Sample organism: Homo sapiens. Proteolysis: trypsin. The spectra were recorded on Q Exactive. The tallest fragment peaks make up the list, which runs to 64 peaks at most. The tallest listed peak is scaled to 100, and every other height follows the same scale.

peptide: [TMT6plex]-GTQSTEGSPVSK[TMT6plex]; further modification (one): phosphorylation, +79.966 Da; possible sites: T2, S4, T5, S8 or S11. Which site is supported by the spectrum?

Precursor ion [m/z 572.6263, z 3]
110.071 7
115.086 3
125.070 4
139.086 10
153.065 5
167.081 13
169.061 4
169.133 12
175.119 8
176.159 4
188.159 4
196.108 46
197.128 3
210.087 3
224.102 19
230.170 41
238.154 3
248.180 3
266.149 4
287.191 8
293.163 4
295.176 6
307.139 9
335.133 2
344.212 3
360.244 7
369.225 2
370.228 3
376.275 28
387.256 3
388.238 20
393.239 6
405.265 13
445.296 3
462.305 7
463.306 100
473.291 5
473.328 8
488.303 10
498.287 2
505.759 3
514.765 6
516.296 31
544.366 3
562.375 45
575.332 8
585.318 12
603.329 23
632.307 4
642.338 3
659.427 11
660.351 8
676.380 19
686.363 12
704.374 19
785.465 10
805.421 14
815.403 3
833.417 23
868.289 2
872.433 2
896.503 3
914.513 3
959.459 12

Evidence: b5 at 704.374 and b6 at 833.417. Fits S8. Does not fit T5. It is S8, and not S11, that fits y2 at 463.306, y3 at 562.375 and y4 at 659.427. ion(s): b4 at 603.329, b5 at 704.374 and b6 at 833.417 | fits: S8 | does not fit: S4. The peptide is [TMT6plex]-GTQSTEGS[Phospho]PVSK[TMT6plex], with the modification on S8.

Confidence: very high
Annotation: 376.275 is y1, 463.306 is y2, 562.375 is y3, 659.427 is y4, 287.191 is b1, 388.238 is b2, 516.296 is b3, 603.329 is b4, 704.374 is b5, 833.417 is b6, 445.296 is y2-H2O, 544.366 is y3-H2O, 785.465 is y6-H3PO4, 393.239 is y6-H3PO4(2+), 914.513 is y7-H3PO4, 370.228 is b2-H2O, 498.287 is b3-H2O, 585.318 is b4-H2O, 686.363 is b5-H2O, 815.403 is b6-H2O, 872.433 is b7-H2O, 959.459 is b8-H3PO4, 360.244 is a2, 488.303 is a3, 575.332 is a4, 676.380 is a5, 805.421 is a6, 169.133 is int PV-CO, 197.128 is int PV, 230.170 is tag ion